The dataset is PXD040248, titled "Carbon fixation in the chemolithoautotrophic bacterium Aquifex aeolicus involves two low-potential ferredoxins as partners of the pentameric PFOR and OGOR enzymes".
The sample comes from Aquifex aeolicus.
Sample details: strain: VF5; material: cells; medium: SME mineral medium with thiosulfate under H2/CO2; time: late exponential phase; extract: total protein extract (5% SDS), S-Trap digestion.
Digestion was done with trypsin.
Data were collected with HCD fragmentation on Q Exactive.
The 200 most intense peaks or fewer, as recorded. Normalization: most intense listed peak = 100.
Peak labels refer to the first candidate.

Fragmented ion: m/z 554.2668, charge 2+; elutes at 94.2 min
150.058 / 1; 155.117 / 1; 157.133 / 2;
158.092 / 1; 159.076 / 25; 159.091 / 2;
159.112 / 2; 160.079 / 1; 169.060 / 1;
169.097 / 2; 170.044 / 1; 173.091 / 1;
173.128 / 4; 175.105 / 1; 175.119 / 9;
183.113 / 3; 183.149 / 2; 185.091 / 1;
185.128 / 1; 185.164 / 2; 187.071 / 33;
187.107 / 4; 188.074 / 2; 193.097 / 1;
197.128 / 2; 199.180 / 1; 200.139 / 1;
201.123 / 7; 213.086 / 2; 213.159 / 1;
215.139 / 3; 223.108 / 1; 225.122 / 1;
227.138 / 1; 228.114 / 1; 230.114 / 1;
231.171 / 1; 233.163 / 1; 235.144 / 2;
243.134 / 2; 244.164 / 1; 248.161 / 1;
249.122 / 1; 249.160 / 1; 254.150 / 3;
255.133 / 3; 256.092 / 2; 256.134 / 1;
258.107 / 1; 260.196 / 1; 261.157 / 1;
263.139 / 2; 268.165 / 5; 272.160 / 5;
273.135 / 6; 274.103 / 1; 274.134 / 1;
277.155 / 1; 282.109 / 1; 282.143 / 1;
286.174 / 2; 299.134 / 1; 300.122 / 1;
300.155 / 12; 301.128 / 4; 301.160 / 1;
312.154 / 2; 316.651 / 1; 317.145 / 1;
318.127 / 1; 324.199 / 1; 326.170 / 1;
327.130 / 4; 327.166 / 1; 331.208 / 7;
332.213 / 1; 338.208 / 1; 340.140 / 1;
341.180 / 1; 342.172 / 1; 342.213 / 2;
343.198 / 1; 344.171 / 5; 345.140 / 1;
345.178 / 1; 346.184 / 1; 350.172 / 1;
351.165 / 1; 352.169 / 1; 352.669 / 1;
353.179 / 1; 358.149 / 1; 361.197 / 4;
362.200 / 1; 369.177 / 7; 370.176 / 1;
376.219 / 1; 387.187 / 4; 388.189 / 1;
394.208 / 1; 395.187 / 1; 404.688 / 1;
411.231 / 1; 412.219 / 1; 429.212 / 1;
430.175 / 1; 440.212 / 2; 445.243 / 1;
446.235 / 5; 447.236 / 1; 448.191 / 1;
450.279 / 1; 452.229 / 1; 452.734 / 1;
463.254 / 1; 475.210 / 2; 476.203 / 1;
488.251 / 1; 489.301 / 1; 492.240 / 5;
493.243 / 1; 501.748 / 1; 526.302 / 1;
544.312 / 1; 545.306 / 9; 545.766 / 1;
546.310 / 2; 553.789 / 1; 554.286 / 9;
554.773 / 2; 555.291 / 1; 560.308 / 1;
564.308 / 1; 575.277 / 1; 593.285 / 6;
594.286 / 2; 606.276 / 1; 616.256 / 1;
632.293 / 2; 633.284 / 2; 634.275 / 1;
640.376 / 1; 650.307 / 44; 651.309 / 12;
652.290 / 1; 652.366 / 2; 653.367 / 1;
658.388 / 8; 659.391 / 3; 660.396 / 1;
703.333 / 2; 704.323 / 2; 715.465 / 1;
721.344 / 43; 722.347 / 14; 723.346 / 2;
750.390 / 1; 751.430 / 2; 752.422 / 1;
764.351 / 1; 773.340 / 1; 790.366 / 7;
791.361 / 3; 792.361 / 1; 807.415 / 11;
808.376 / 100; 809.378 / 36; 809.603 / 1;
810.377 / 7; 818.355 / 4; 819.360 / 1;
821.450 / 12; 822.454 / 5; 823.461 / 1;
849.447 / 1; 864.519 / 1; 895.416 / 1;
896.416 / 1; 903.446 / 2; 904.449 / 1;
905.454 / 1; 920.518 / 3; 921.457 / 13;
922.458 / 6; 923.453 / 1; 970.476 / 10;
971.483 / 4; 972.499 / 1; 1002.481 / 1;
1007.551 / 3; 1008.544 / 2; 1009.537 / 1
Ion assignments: int AL-CO at 157.133, y1-NH3 at 158.092, a2 at 159.076, imm(W) at 159.091, a2 M+1 at 160.079, b2-H2O at 169.060, int LS-CO at 173.128, y1 at 175.119, int LS-H2O at 183.113, int AL at 185.128, b2 at 187.071, b2 M+1 at 188.074, int LS at 201.123, int AGT at 230.114, a3 at 272.160, b3-H2O at 282.143, b3 at 300.155, b3 M+1 at 301.160, y5-H2O^2 at 316.651, y5-NH3^2 at 317.145, int MW at 318.127, int ALSA at 343.198, y2-NH3 at 344.171, y6-H2O^2 at 352.169, y6-H2O^2 M+1 at 352.669, y2 at 361.197, y2 M+1 at 362.200, b4-H2O at 369.177, b4 at 387.187, b4 M+1 at 388.189, y7^2 at 404.688, b5-H2O at 440.212, y8-H2O^2 at 452.229, y8-H2O^2 M+1 at 452.734, y3-NH3 at 475.210, y3 at 492.240, y3 M+1 at 493.243, y4-H2O at 575.277, y4 at 593.285, y4 M+1 at 594.286, y5-H2O at 632.293, y5-NH3 at 633.284, y5 at 650.307, y5 M+1 at 651.309, y6-H2O at 703.333, y6-NH3 at 704.323, y6 at 721.344, y6 M+1 at 722.347, y6 M+2 at 723.346, y7-H2O at 790.366, y7 at 808.376, y7 M+1 at 809.378, y7 M+2 at 810.377, y8-H2O at 903.446, y8-H2O M+1 at 904.449, y8-H2O M+2 at 905.454, y8 at 921.457, y8 M+1 at 922.458, y8 M+2 at 923.453
Top hit: DALSAGTMWR
Probability correct: 0.99
Chemical formula: C47H74N14O15S | Precursor error: +1.1 ppm | Matched intensity: 65% | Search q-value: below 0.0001 | Source protein: Hydrogenase large subunit (mbhL1, O66895) | Species: Aquifex aeolicus